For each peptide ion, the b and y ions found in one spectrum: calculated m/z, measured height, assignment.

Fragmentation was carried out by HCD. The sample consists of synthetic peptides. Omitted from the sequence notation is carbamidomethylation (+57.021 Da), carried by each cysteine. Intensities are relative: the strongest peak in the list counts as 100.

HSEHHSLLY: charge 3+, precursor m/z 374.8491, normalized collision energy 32
828.3748  1 b7
715.2906  5 b6
628.2586  4 b5
491.1997  50 b4
414.6910  10 b7++
358.1490  100 b6++
354.1408  12 b3
314.6330  43 b5++
295.1652  2 y2
246.1035  1 b4++
225.0982  21 b2
182.0812  74 y1

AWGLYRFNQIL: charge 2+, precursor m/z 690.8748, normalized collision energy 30
1249.6477  7 b10
1136.5636  85 b9
1123.6259  100 y9
1066.6044  14 y8
1008.5050  24 b8
953.5203  40 y7
894.4621  6 b7
790.4570  11 y6
747.3937  11 b6
625.3275  6 b10++
591.2925  2 b5
568.7855  50 b9++
504.7561  8 b8++
428.2292  8 b4
373.2445  2 y3
315.1452  45 b3
258.1237  94 b2
245.1860  24 y2
132.1019  10 y1

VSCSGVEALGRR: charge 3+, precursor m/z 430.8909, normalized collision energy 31
701.4053  2 y6
596.2986  100 y11++
572.3627  2 y5
552.7826  49 y10++
501.3256  1 y4
472.7672  33 y9++
429.2512  12 y8++
400.7405  2 y7++
388.2415  2 y3
351.2063  3 y6++
286.6850  5 y5++
187.1077  7 b2
175.1190  7 y1

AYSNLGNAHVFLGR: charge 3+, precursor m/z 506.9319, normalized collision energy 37
1083.6058  11 y10
970.5217  57 y9
913.5002  20 y8
799.4573  27 y7
728.4202  58 y6
642.8440  12 y12++
599.3280  6 y11++
591.3613  87 y5
549.2667  1 b5
542.3065  27 y10++
492.2929  100 y4
485.7645  40 y9++
457.2538  13 y8++
436.1827  2 b4
400.2323  13 y7++
364.7137  35 y6++
345.2245  23 y3
322.1397  5 b3
235.1077  33 b2
232.1404  29 y2
175.1190  17 y1

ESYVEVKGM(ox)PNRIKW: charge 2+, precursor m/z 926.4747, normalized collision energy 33
1519.7573  1 b13
1472.8042  7 y12
1406.6732  3 b12
1373.7358  27 y11
1244.6932  19 y10
1145.6248  49 y9
1039.4764  8 b9
1017.5298  80 y8
960.5084  11 y7
892.4411  14 b8
861.9534  7 y14++
835.4196  1 b7
824.4298  26 b14++
818.4374  9 y13++
813.4730  100 y6
760.3823  5 b13++
736.9058  14 y12++
716.4202  7 y5
707.3246  12 b6
703.8403  8 b12++
687.3715  11 y11++
622.8502  16 y10++
608.2562  50 b5
602.3773  7 y4
573.3160  14 y9++
509.2686  1 y8++
479.2137  55 b4
446.2762  3 y3
380.1452  96 b3
333.1921  24 y2
217.0819  26 b2
205.0972  4 y1

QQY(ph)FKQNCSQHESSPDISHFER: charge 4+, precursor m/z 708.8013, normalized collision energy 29
1392.5403  3 b10
1303.5913  5 y11
1174.5487  15 y10
1087.5167  8 y9
1022.8964  4 b16++
1000.4847  30 y8
965.4108  10 y16++
903.4319  14 y7
859.3602  27 y20+++
828.3741  10 y14++
788.4050  18 y6
784.8580  3 y13++
778.3503  10 y19+++
729.3275  10 y18+++
720.8287  37 y12++
686.6292  5 y17+++
675.3209  100 y5
652.2993  19 y11++
643.9430  18 y16+++
605.9286  12 y15+++
588.2889  66 y4
587.7780  14 y10++
552.5851  5 y14+++
544.2620  15 y9++
509.2131  4 b7++
500.7460  46 y8++
500.1541  3 b3
480.8883  20 y12+++
451.2299  58 y3
394.7061  63 y6++
338.1641  42 y5++
304.1616  11 y2
294.6481  52 y4++
257.1244  9 b2
175.1190  18 y1